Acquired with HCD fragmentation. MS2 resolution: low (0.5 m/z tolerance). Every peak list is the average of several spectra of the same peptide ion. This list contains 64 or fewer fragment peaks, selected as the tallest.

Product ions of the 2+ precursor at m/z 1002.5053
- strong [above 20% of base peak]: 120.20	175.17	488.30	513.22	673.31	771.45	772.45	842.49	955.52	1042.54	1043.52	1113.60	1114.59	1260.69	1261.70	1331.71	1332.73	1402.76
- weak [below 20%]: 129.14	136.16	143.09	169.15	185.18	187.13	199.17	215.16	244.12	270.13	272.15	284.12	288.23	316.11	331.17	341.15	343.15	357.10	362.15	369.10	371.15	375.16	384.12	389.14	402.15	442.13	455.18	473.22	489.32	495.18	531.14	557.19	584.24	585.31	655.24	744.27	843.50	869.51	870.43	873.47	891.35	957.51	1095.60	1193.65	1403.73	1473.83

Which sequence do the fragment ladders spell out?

Charge 2+ and m/z 1002.5053 put the neutral mass of the precursor at 2002.996 Da.

y series, read from the C-terminus, beginning at water plus a proton (19.018):
y1 175.17: +156.15 = R
y2 288.23: +113.06 = L/I
y3 375.16: +86.93 = S
y4 488.30: +113.14 = L/I
y ion 771.45: +283.15 = a gap, perhaps P + W
y ion 842.49: +71.04 = A
y ion 955.52: +113.03 = L/I
y ion 1042.54: +87.02 = S
y ion 1113.60: +71.06 = A
y ion 1260.69: +147.09 = F
y ion 1331.71: +71.02 = A
y ion 1402.76: +71.05 = A
y ion 1473.83: +71.07 = A
Spacing between the final y ion and MH+: 530.17 = a stretch that the mass alone does not identify

From a start of one proton (1.007), the b ions read from the N-terminal end:
b2 143.09: +142.08 = tentatively A + A
b3 272.15: +129.06 = E
b ion 531.14: +258.99 = a gap, perhaps C + R, or K/Q + M
b ion 673.31: +142.17 = tentatively A + A
b ion 744.27: +70.96 = A
b ion 891.35: +147.08 = F

Together the steps give [142.08 Da]E[258.99 Da]AAAFASLA[283.15 Da]LSLR, with each open stretch written as its mass. L stands for leucine or isoleucine, which have the same mass.

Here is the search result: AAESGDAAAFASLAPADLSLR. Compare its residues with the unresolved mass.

142.08 Da is AA, whose residues add up to 142.074.
258.99 Da is SGD, whose residues add up to 259.080.
283.15 Da is PAD, whose residues add up to 283.117.
The whole peptide comes to 2002.996 Da, against 2002.996 measured.

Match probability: 0.99
Peak labels: 120.20 (immonium F), 143.09 (b(2)), 175.17 (y(1)), 244.12 (a(3)), 270.13 (y(2)-H2O), 272.15 (b(3)), 288.23 (y(2)), 331.17 (a(4)), 341.15 (b(4)-H2O), 375.16 (y(3)), 488.30 (y(4)), 489.32 (y(4) iso1), 513.22 (b(6)-H2O), 531.14 (b(6)), 584.24 (b(7)-H2O), 655.24 (b(8)-H2O), 673.31 (b(8)), 744.27 (b(9)), 771.45 (y(7)), 772.45 (y(7) iso1), 842.49 (y(8)), 843.50 (y(8) iso1), 891.35 (b(10)), 955.52 (y(9)), 1042.54 (y(10)), 1043.52 (y(10) iso1), 1095.60 (y(11)-H2O), 1113.60 (y(11)), 1114.59 (y(11) iso1), 1260.69 (y(12)), 1261.70 (y(12) iso1), 1331.71 (y(13)), 1332.73 (y(13) iso1), 1402.76 (y(14)), 1403.73 (y(14) iso1), 1473.83 (y(15))